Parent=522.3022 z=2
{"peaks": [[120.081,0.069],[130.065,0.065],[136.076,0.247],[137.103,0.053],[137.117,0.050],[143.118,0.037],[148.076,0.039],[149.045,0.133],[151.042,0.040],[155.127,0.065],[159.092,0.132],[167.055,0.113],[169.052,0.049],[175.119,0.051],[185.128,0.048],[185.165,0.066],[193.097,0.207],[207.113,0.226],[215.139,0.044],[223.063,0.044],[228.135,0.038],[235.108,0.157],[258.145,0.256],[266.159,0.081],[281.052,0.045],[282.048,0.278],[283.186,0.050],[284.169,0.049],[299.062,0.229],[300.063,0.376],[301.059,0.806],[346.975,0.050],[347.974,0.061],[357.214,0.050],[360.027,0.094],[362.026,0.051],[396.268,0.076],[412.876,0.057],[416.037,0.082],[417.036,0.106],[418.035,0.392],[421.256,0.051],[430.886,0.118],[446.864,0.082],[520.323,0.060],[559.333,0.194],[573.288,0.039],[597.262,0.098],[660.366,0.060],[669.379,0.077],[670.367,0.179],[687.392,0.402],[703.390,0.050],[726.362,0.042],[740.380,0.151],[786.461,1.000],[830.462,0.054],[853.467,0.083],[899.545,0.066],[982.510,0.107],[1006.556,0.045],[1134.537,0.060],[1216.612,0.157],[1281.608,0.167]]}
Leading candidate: SGIVQYLQK(+8.01)
Probability correct: 99%
Mods: a heavy SILAC label on K9; Molecular formula: C41[13C]6H78N10[15N]2O14; Calculated mass: 1042.5902 Da; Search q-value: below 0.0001; Organism: Homo sapiens; Observed mass: 1042.590 Da
Explained peaks: imm. Y 136.08, y1-H2O 137.12, y1 155.13, b3 258.15, y2-NH3 266.16, y2 283.19, b4 357.21, y3 396.27, y4 559.33, y5-NH3 670.37, y5 687.39, y6 786.46, y7 899.55

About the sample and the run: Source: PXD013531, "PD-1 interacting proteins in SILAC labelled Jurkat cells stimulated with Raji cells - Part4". Organism(s): Homo sapiens. Sample conditions: strain: Jurkat T cells with heavy-labelled Raji B cells; material: PD-1-OST affinity-purified complexes from cell lysate; extract: Strep-Tactin affinity purification. The proteins underwent trypsin digestion. Acquisition instrument: Orbitrap Fusion Lumos. Fragment peaks have been charge-reduced to 1+ wherever their charge could be determined.